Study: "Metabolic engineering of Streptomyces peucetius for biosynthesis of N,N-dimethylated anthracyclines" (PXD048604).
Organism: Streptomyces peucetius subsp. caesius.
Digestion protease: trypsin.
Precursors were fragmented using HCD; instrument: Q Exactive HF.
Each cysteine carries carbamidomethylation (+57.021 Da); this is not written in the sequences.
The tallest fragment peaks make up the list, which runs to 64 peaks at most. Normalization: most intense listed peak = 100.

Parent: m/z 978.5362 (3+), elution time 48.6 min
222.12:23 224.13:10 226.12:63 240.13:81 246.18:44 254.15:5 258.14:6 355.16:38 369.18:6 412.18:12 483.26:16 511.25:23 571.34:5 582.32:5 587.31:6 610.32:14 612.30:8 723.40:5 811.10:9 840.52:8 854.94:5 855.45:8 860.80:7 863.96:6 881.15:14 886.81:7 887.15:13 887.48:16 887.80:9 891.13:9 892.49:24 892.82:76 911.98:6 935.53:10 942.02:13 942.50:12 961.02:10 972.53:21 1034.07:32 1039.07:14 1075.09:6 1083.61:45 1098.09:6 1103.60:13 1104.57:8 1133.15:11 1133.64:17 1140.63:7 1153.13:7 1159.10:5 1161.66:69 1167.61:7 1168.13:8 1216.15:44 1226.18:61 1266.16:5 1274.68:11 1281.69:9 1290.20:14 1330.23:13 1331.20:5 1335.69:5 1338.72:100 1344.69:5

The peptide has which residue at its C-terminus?
The residue is lysine (K).

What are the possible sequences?
EKPQEGVVLAVGPGRFENGERLPLDVK
ID confidence: near certain

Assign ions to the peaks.
- 246.18: y2
- 571.34: y5
- 840.52: y7
- 1140.63: y10
- 863.96: y15(2+)
- 942.02: y17(2+)
- 1034.07: y19(2+)
- 1083.61: y20(2+)
- 1133.15: y21(2+)
- 1161.66: y22(2+)
- 1226.18: y23(2+)
- 1290.20: y24(2+)
- 1338.72: y25(2+)
- 892.82: y25(3+)
- 258.14: b2
- 483.26: b4
- 612.30: b5
- 1344.69: b25(2+)
- 855.45: y15-NH3(2+)
- 1075.09: y20-NH3(2+)
- 1153.13: y22-NH3(2+)
- 1281.69: y24-NH3(2+)
- 1330.23: y25-NH3(2+)
- 240.13: b2-H2O
- 1133.64: b11-NH3
- 1335.69: b25-H2O(2+)
- 972.53: parent-H2O(3+)
- 226.12: internal PQ
- 254.15: internal VGP
- 355.16: internal PQE
- 412.18: internal PQEG
- 511.25: internal PQEGV
- 610.32: internal PQEGVV